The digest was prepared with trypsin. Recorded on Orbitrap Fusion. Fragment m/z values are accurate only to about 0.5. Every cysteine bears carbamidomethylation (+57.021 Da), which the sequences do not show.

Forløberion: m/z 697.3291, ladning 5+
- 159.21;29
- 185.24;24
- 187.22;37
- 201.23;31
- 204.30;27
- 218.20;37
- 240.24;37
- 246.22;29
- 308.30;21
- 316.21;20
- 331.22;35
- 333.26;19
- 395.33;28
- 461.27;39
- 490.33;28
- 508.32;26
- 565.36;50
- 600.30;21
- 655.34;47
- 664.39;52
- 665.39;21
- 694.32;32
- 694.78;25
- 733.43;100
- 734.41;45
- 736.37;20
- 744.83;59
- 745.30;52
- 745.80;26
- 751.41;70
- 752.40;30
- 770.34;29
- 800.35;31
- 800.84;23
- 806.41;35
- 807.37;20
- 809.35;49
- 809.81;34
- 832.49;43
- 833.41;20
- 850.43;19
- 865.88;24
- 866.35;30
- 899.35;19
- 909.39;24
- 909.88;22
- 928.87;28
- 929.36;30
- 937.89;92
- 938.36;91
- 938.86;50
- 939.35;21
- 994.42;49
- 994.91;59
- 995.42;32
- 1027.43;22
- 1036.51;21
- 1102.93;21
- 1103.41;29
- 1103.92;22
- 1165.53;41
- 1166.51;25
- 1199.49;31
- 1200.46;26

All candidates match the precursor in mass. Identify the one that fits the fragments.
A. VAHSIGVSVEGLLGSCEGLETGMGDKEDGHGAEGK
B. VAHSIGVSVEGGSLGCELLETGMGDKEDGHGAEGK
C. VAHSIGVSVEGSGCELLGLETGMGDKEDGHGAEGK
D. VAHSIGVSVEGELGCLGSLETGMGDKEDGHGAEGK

VAHSIGVSVEGELGCLGSLETGMGDKEDGHGAEGK, choice D. The counts of b and y ions that match are 23 for A, 23 for B, 23 for C and 28 for D.

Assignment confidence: confident
Peak identities:
| m/z | ion |
|---|---|
| 204.30 | y2 |
| 308.30 | b3 |
| 316.21 | y3-NH3 |
| 333.26 | y3 |
| 395.33 | b4 |
| 461.27 | y5 |
| 490.33 | b5-H2O or b10++ |
| 508.32 | b5 |
| 565.36 | b6 |
| 600.30 | y12++ |
| 655.34 | y7 |
| 664.39 | b7 |
| 665.39 | b7 13C |
| 733.43 | b8-H2O |
| 734.41 | b8-H2O 13C |
| 744.83 | y15++ |
| 751.41 | b8 |
| 752.40 | b8 13C |
| 770.34 | y8 |
| 809.35 | y16++ |
| 832.49 | b9-H2O |
| 850.43 | b9 |
| 866.35 | y17++ |
| 899.35 | y9 |
| 909.39 | y18++ |
| 928.87 | y19-H2O++ |
| 937.89 | y19++ |
| 994.91 | y20++ |
| 1027.43 | y10 |
| 1036.51 | b11 |
| 1103.41 | y22++ |
| 1165.53 | b12 |
| 1166.51 | b12 13C |
| 1199.49 | y12 |
| 1200.46 | y12 13C |